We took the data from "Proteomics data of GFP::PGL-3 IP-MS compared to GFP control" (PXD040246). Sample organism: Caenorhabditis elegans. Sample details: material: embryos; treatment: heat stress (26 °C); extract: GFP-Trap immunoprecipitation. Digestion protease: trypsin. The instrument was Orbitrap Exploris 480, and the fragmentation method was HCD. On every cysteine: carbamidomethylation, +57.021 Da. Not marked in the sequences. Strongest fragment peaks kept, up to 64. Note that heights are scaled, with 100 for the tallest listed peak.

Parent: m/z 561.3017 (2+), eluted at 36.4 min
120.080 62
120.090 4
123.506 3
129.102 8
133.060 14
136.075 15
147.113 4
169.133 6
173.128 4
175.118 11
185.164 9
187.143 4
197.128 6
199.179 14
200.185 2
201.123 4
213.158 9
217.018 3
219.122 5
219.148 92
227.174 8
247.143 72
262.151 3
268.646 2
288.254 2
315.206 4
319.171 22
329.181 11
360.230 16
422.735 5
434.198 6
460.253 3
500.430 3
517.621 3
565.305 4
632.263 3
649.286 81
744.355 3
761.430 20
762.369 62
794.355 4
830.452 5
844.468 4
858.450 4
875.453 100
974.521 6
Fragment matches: 175.118 (y1 +R); 262.151 (y2 +S); 319.171 (y3 +G); 434.198 (y4 +D); 649.286 (y6 +SQ); 762.369 (y7 +L); 875.453 (y8 +L); 974.521 (y9 +V); 247.143 (b2 +FV); 360.230 (b3 +L); 632.263 (y6-NH3); 744.355 (y7-H2O); 219.148 (a2); 173.128 (int. LS-CO); 185.164 (int. VL-CO); 199.179 (int. LL-CO); 201.123 (int. LS); 213.158 (int. VL); 227.174 (int. LL); 329.181 (int. LSQ); 120.080 (Imm-F)
Best hit: FVLLSQDGSR - almost certain, 99%
PTMs: none
Calculated monoisotopic mass: 1120.5877 Da
Precursor mass error: +1.0 ppm
Intensity explained: 81%
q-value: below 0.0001
Protein's organism: Caenorhabditis elegans
Observed mass: 1120.589 Da